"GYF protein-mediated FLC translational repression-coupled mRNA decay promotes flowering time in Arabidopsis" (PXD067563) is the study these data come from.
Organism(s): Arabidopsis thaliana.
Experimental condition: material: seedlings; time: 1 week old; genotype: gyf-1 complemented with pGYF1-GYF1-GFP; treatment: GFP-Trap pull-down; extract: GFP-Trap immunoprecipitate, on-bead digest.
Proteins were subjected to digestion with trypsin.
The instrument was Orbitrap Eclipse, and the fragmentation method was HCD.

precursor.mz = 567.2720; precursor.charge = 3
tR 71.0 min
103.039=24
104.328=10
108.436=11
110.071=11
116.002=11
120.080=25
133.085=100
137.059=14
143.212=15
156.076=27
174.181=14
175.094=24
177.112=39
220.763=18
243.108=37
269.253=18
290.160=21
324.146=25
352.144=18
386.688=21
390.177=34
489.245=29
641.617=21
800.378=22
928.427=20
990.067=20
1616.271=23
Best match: HWITFNEPWVFSH - confident
Modifications: none
Chemical formula: C84H106N20O19
Calculated mass: 1698.7943 Da
Precursor mass error: -0.1 ppm
Share of listed intensity explained: 35%
Cleavages seen: 6 of 12
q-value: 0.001
Measured neutral mass: 1698.794 Da
Specificity: one end was not made by the enzyme
Explained peaks:
103.039=24 <none>
104.328=10 <none>
108.436=11 <none>
110.071=11 <H immonium>
116.002=11 <none>
120.080=25 <F immonium>
133.085=100 <none>
137.059=14 <none>
143.212=15 <none>
156.076=27 <y1>
174.181=14 <none>
175.094=24 <none>
177.112=39 <none>
220.763=18 <none>
243.108=37 <y2>
269.253=18 <none>
290.160=21 <none>
324.146=25 <b2>
352.144=18 <none>
386.688=21 <y6^2>
390.177=34 <y3>
489.245=29 <y4>
641.617=21 <none>
800.378=22 <none>
928.427=20 <b7>
990.067=20 <none>
1616.271=23 <none>